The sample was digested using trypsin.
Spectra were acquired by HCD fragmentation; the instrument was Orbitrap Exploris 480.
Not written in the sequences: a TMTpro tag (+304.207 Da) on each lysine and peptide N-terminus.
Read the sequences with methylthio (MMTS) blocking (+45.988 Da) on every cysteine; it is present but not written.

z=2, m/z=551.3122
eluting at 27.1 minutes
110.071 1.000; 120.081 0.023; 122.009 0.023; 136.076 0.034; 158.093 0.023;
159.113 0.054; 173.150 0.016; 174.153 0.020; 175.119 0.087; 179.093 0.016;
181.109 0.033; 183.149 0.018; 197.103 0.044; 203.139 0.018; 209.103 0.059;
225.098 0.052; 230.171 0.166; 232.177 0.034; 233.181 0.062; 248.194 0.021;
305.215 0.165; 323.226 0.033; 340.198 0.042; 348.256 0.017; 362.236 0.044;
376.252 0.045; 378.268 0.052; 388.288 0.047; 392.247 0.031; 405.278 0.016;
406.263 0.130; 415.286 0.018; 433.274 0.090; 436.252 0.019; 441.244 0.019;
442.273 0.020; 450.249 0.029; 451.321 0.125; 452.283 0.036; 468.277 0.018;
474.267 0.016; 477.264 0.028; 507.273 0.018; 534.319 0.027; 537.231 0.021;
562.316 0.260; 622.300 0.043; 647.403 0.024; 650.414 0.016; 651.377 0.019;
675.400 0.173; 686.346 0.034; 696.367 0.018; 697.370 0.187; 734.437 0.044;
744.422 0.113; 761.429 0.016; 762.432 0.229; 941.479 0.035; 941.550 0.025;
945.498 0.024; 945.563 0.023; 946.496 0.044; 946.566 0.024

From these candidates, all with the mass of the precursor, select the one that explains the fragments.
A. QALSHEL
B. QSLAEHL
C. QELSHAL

Chosen: C (QELSHAL).

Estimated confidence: high, 90%
Fragment annotation: [(110.07, "immonium H"), (181.11, "int(HA-CO)"), (197.10, "int(SH-CO)"), (203.14, "y2"), (209.10, "int(HA)"), (225.10, "int(SH)"), (305.22, "tag ion"), (340.20, "y3"), (405.28, "a1"), (433.27, "b1"), (441.24, "b5-H2O^2+"), (450.25, "b5^2+"), (534.32, "a2"), (562.32, "b2"), (647.40, "a3"), (675.40, "b3"), (734.44, "a4"), (744.42, "b4-H2O"), (762.43, "b4")]